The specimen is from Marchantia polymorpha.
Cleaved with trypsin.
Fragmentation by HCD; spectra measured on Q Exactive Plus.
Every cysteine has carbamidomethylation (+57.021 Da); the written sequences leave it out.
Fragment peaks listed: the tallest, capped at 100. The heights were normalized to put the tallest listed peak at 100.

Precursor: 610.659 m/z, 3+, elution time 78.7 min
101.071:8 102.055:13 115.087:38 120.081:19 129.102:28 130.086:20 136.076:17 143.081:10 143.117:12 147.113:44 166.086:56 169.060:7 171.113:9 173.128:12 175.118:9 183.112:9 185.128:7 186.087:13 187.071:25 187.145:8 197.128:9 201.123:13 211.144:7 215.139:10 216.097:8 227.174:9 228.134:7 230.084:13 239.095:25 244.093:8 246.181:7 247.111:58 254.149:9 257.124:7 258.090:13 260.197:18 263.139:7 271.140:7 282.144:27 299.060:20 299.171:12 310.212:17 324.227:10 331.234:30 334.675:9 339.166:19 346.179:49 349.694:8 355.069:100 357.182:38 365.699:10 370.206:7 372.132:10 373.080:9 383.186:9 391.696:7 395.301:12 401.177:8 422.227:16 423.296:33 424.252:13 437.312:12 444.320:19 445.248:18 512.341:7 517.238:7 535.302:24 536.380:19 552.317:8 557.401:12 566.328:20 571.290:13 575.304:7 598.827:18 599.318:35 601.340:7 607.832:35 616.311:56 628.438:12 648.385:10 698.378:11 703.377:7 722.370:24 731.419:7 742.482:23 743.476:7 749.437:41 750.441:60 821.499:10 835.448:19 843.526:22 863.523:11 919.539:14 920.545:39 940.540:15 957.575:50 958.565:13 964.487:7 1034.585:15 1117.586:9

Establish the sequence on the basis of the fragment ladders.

Since the precursor at m/z 610.659 has charge 3+, its neutral mass is 1828.955 Da.

y series, read from the C-terminus, beginning at water plus a proton (19.018):
y1 147.113: +128.095 = K
y2 260.197: +113.084 = L/I
y3 331.234: +71.037 = A
y4 444.320: +113.086 = L/I
y5 557.401: +113.081 = L/I
y6 628.438: +71.037 = A
y7 742.482: +114.044 = N
y8 843.526: +101.044 = T
y9 957.575: +114.049 = N
Going from the last y ion to the whole peptide (MH+): 872.39 = a stretch that the mass alone does not identify

b series, N-terminal end first, starting from the mass of a proton (1.007):
b2 247.111: +246.104 = a gap, perhaps M(+15.99) + V
b3 346.179: +99.068 = V
b4 445.248: +99.069 = V
b6 616.311: +171.063 = a gap, perhaps G + N

b 616.311 plus y 957.575 differs from the neutral mass plus two protons by 257.08 = a gap, perhaps C(+57.02) + P, or E + Q

These singly charged ions give only part of the sequence: <246.104>VV<171.063><257.08>NTNALLALK. I and L are not distinguished.

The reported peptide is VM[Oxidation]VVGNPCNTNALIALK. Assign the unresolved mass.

The gap of 246.104 is VM[Oxidation], calculated 246.104.
The gap of 171.063 is GN, calculated 171.064.
The gap of 257.08 is PC[Carbamidomethyl], calculated 257.083.
Peptide mass: 1828.954 Da (calculated).

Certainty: 99%
Fragment assignments: 129.102 [y1-H2O], 130.086 [y1-NH3], 147.113 [y1], 183.112 [b2-CH4SO], 247.111 [b2], 260.197 [y2], 271.140 [int(VGN)], 299.171 [int(NAL)], 331.234 [y3], 346.179 [b3], 370.206 [int(VVGN)], 372.132 [int(NPC)], 401.177 [int(NTNA)], 444.320 [y4], 445.248 [b4], 552.317 [b6-CH4SO], 557.401 [y5], 598.827 [y11-H2O^2], 599.318 [y11-NH3^2], 607.832 [y11^2], 616.311 [b6], 628.438 [y6], 742.482 [y7], 843.526 [y8], 940.540 [y9-NH3], 957.575 [y9]